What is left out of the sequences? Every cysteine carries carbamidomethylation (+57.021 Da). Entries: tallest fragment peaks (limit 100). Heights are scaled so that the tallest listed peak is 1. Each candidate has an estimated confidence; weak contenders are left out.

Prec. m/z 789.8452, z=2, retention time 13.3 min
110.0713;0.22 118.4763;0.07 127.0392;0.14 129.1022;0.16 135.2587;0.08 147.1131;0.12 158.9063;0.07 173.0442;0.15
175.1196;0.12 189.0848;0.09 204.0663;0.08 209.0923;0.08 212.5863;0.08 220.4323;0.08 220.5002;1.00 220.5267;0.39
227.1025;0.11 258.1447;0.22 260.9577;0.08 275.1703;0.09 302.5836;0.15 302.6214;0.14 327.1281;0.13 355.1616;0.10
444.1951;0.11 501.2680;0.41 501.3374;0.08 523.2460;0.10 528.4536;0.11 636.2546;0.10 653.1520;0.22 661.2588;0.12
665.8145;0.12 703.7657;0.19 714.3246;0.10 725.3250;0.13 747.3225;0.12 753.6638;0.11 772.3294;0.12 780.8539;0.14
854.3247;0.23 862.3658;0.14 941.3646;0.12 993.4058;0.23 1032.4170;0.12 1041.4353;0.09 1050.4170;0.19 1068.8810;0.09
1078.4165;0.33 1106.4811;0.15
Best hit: ESQQLMDSHPEQK + a sodium ion in place of a proton (+21.982 Da) (site open)
P(correct): 90%
Alternative assignments: none in contention
Neutral mass: 1577.676 Da
Fragment assignments:
Imm-H 110.0713
y1-H2O 129.1022
y1 147.1131
a2 189.0848
y2-NH3 258.1447
y2 275.1703
b3-H2O 327.1281
internal PEQ 355.1616
y4 501.2680
y12^2 725.3250
parent-H2O^2 780.8539
b7 854.3247
y7 862.3658
b8 941.3646
y8 993.4058
b9 1078.4165
y9 1106.4811

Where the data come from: Digestion: trypsin. The fragmentation method was HCD, and the measurements were made on Q Exactive HF.